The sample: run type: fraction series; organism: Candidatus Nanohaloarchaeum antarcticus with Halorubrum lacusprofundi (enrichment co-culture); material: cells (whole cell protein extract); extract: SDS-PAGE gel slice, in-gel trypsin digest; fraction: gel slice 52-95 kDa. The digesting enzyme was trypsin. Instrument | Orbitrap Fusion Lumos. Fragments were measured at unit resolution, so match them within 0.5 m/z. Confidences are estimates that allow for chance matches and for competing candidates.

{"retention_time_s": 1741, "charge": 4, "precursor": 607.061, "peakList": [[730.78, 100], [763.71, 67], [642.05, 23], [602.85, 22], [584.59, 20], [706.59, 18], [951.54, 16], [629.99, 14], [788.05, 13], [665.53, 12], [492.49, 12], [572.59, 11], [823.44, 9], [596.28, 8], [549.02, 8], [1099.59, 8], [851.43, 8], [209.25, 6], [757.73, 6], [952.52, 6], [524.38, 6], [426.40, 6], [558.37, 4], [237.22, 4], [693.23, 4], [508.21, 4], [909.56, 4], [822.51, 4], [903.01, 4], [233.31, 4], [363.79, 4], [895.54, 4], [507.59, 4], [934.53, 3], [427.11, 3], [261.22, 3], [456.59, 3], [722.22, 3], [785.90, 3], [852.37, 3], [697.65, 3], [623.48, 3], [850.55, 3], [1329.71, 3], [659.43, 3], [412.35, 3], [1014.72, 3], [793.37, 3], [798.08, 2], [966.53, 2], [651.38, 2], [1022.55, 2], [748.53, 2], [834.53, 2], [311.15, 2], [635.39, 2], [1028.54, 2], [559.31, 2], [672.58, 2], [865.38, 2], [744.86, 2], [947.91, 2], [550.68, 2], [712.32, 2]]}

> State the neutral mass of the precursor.
Applying (m/z − 1.00728) × 4 yields 2424.215 Da.

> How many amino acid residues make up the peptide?
21 residues.

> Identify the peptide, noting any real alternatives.
- HVIRDTEYEDALAGEIGRQPR (99%)

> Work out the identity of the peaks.
a2 at 209.25, b2 at 237.22, b5^2+ at 311.15, y6^2+ at 363.79, b7^2+ at 426.40, y9^2+ at 492.49, y10^2+ at 549.02, b9^2+ at 572.59, y11^2+ at 584.59, y5-NH3 at 596.28, precursor-H2O^4+ at 602.85, b10^2+ at 629.99, y12^2+ at 642.05, b11^2+ at 665.53, y13^2+ at 706.59, y19^3+ at 730.78, y20^3+ at 763.71, b14^2+ at 785.90, y14^2+ at 788.05, a7 at 823.44, b15^2+ at 850.55, b7 at 851.43, y8-NH3 at 895.54, y16^2+ at 903.01, y17-H2O^2+ at 951.54, y9-NH3 at 966.53, b11 at 1329.71

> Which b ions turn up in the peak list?
b2, b5, b7, b9, b10, b11, b14 and b15.

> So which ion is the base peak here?
At m/z 730.78 the ion is y19^3+, which denotes the last 19 residues (IRDTEYEDALAGEIGRQPR), charge 3+.

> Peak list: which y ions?
y6, y9, y10, y11, y12, y13, y14, y16, y19 and y20.